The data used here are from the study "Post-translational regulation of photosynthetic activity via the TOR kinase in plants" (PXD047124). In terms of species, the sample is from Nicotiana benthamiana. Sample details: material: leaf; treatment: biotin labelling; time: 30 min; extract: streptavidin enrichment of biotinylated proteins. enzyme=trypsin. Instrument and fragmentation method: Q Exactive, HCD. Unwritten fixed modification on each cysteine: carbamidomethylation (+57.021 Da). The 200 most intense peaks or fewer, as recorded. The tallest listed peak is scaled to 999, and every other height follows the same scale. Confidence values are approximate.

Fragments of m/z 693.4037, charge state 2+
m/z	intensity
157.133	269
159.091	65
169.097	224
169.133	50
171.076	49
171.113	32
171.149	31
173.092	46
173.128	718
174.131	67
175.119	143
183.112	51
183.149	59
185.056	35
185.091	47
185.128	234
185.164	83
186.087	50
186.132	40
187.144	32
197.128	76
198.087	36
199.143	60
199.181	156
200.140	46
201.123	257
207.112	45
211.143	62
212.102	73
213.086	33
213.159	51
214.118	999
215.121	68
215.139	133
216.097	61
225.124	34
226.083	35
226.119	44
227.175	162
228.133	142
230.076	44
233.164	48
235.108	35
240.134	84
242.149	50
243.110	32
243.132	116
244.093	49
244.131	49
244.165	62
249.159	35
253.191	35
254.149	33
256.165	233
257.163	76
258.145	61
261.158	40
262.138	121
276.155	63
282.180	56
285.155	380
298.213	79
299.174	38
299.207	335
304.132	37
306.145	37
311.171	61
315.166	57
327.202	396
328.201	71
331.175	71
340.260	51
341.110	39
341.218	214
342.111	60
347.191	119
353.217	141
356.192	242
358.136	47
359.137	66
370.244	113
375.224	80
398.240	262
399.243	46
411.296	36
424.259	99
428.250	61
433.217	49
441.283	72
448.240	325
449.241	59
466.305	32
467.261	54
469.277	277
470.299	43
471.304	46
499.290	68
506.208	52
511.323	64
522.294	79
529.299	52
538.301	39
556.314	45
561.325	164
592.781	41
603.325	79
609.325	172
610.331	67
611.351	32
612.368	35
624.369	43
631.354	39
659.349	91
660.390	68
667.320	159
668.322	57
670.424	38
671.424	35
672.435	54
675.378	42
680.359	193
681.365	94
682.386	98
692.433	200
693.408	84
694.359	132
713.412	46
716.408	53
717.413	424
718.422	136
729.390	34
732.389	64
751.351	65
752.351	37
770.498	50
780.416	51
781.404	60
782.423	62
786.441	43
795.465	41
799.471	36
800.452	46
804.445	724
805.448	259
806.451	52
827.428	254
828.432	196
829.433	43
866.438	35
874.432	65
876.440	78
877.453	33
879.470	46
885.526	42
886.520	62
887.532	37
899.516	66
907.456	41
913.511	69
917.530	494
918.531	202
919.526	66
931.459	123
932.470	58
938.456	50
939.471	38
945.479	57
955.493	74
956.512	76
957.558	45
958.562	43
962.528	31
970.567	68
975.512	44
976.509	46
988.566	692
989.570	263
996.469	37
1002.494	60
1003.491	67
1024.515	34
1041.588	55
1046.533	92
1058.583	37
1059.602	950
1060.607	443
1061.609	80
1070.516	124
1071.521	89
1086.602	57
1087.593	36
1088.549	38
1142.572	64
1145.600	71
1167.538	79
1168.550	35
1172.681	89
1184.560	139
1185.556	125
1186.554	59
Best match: AAAIAALSGVLTAEK
Match confidence: 99%
Could also be: none in contention
Mods: none
Share of listed intensity explained: 50%
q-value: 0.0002
Observed mass: 1384.793 Da
Order not shown by the fragments: E14-K15
Ion assignments: int AI-CO at 157.13 | int TA at 173.09 | int LS-CO at 173.13 | int LS-CO isotope at 174.13 | int LS-H2O at 183.11 | int AI at 185.13 | int VL-CO at 185.16 | int AI isotope at 186.13 | int LT-CO at 187.14 | int LT-H2O at 197.13 | int LS at 201.12 | int VL at 213.16 | b3 at 214.12 | b3 isotope at 215.12 | int LT at 215.14 | int SGV-H2O at 226.12 | int SGV at 244.13 | int AAI at 256.17 | y2-H2O at 258.15 | y2 at 276.16 | a4 at 299.21 | b4 at 327.20 | y3 at 347.19 | a5 at 370.24 | b5 at 398.24 | b5 isotope at 399.24 | a6 at 441.28 | y4 at 448.24 | y4 isotope at 449.24 | b6 at 469.28 | y5 at 561.33 | y6 at 660.39 | y7 at 717.41 | y7 isotope at 718.42 | y8-H2O at 786.44 | y8 at 804.45 | y8 isotope at 805.45 | y8 2nd isotope at 806.45 | y9-H2O at 899.52 | y9 at 917.53 | y9 isotope at 918.53 | y10 at 988.57 | y10 isotope at 989.57 | y11-H2O at 1041.59 | y11 at 1059.60 | y11 isotope at 1060.61 | y11 2nd isotope at 1061.61 | y12 at 1172.68